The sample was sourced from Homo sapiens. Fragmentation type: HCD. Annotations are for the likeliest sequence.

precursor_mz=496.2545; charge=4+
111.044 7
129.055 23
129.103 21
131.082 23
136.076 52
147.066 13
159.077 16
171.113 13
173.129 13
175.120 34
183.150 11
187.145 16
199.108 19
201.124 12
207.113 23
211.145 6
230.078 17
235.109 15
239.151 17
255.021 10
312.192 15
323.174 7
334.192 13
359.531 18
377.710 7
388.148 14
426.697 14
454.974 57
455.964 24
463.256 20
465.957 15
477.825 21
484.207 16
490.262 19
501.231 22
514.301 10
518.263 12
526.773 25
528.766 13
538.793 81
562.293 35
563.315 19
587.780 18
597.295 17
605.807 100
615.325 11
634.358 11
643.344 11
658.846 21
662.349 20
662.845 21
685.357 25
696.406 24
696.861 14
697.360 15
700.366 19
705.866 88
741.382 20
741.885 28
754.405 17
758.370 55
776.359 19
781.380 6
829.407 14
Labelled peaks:
ion	m/z
y10++	605.807
y12++	705.866
y9++	562.293
y1	175.120
y13++ isotope	741.885
y8++	526.773
a2	131.082
b5	501.231
y11++ isotope	662.845
y13++	741.382
y11++	662.349
y10-NH3++	597.295
b2	159.077
b5-NH3	484.207
y12-H2O++ isotope	697.360
b4	388.148
y12-H2O++	696.861
y5++	334.192
y8-NH3++	518.263
Proposed peptide: SADNIASLSAQQEAQHRR (confident)
Calculated monoisotopic mass: 1980.9726 Da; Error: +8.2 ppm; Source protein: NHS-like protein 2 (NHSL2, Q5HYW2); Protein positions: 536-553